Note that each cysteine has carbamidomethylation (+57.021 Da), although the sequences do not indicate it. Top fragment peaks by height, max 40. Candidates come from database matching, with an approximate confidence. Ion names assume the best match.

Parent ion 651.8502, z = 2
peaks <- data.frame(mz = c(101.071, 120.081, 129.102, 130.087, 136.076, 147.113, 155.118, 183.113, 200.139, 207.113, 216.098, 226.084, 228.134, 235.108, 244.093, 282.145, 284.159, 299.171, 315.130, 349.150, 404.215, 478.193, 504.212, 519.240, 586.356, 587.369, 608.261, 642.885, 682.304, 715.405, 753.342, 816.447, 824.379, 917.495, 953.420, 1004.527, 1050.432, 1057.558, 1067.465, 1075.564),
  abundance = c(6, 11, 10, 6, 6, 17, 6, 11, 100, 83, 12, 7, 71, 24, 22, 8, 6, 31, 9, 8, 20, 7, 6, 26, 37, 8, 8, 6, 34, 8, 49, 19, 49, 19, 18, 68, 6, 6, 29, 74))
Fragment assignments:
| m/z | ion |
|---|---|
| 147.11 | y1 |
| 586.36 | y5 |
| 715.41 | y6 |
| 816.45 | y7 |
| 917.50 | y8 |
| 1004.53 | y9 |
| 1075.56 | y10 |
| 228.13 | b2 |
| 299.17 | b3 |
| 129.10 | y1-H2O |
| 130.09 | y1-NH3 |
| 1057.56 | y10-H2O |
| 282.15 | b3-NH3 |
| 200.14 | a2 |
| 101.07 | imm(Q) |
ID: NLASTTEPQTIK [confident]
Modifications: none
Formula: C55H95N15O21
Calculated mass: 1301.6827 Da
Matched intensity: 50%
Neutral mass: 1301.686 Da
Order not fixed by the main ion series: N1-L2, P8-I11

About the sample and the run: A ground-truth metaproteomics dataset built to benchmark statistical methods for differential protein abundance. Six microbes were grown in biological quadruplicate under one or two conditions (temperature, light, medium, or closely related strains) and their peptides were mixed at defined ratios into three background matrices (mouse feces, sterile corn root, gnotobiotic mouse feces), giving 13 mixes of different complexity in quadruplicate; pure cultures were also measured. Protease: trypsin. Fragmentation by HCD; spectra measured on Orbitrap Exploris 480.